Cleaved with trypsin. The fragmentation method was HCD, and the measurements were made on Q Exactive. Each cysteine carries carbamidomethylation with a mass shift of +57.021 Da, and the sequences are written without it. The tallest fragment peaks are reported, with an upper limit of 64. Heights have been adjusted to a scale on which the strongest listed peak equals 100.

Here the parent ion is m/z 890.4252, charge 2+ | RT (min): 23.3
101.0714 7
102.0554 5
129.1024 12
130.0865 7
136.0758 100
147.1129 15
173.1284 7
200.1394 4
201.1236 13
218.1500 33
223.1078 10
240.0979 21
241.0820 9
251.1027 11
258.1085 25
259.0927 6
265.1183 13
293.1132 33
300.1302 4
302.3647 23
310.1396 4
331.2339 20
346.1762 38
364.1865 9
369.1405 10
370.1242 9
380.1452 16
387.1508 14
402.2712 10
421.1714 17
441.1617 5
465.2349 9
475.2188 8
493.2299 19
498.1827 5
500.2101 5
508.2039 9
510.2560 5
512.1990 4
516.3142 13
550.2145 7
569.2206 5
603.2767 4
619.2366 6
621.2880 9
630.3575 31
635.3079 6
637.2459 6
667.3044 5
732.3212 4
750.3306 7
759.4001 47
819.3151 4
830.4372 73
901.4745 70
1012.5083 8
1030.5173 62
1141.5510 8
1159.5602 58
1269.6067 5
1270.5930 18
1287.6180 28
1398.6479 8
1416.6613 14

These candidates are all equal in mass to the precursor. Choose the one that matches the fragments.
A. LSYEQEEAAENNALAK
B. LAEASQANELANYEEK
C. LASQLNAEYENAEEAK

Chosen: A (LSYEQEEAAENNALAK).

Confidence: 99%
Peak identities: {"Imm-Y": 136.0758, "y8": 830.4372, "y9": 901.4745, "y10": 1030.5173, "y11": 1159.5602, "y7": 759.4001, "b3-18": 346.1762, "internal-YE": 293.1132, "y2": 218.1500, "y6": 630.3575, "y12": 1287.6180, "internal-EQ": 258.1085, "internal-EQ-18": 240.0979, "y3": 331.2339, "b4": 493.2299, "y12-17": 1270.5930, "internal-YEQ": 421.1714, "internal-SYE": 380.1452, "y1": 147.1129, "y13": 1416.6613, "internal-EQE": 387.1508, "y5": 516.3142, "b2": 201.1236, "internal-YE-28": 265.1183, "y1-18": 129.1024, "internal-SY": 251.1027, "internal-SY-28": 223.1078, "internal-EQE-18": 369.1405, "y4": 402.2712, "b5": 621.2880, "b3": 364.1865, "a4": 465.2349, "internal-SYEQ": 508.2039, "internal-EE-18": 241.0820, "y10-18": 1012.5083, "y11-18": 1141.5510, "b4-18": 475.2188, "y13-18": 1398.6479, "a2": 173.1284, "y1-17": 130.0865, "Imm-Q": 101.0714, "internal-YEQE": 550.2145, "b6": 750.3306, "y12-18^2": 635.3079, "internal-EE": 259.0927, "Imm-E": 102.0554, "y12-18": 1269.6067, "y2-18": 200.1394, "internal-NNA": 300.1302, "b5-18": 603.2767, "b6-18": 732.3212}